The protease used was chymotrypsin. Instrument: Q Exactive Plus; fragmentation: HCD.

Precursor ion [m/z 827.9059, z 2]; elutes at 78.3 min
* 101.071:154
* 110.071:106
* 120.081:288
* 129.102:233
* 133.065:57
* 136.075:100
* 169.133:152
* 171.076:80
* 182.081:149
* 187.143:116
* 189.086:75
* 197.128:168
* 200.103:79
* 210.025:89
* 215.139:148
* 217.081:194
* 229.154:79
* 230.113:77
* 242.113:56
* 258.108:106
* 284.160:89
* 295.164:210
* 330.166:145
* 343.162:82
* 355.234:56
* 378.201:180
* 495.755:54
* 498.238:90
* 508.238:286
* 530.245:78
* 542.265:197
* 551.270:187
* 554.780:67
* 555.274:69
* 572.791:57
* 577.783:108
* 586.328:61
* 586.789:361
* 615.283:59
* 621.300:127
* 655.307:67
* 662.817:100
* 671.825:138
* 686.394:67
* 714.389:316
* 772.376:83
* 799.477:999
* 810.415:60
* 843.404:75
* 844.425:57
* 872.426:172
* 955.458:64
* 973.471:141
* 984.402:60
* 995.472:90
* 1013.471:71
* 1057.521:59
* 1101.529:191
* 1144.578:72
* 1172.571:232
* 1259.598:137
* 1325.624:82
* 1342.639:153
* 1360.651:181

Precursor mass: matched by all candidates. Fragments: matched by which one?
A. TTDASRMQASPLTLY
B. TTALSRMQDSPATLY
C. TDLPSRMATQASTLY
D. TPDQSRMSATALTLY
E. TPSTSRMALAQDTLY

Chosen: C (TDLPSRMATQASTLY). Matched b and y ions stand at 4 for A, 4 for B, 12 for C, 4 for D and 6 for E.

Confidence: secure
Peaks accounted for: 101.07 (Imm-Q) | 136.08 (Imm-Y) | 182.08 (y1+) | 189.09 (a2+) | 217.08 (b2+) | 295.16 (y2+) | 330.17 (b3+) | 378.20 (y3-H2O+) | 542.27 (b10-H2O++) | 551.27 (b10++) | 577.78 (b11-H2O++) | 586.79 (b11++) | 621.30 (b12-H2O++) | 671.83 (b13-H2O++) | 872.43 (b8+) | 955.46 (b9-H2O+) | 973.47 (b9+) | 1101.53 (b10+) | 1144.58 (a11+) | 1172.57 (b11+) | 1259.60 (b12+) | 1342.64 (b13-H2O+) | 1360.65 (b13+)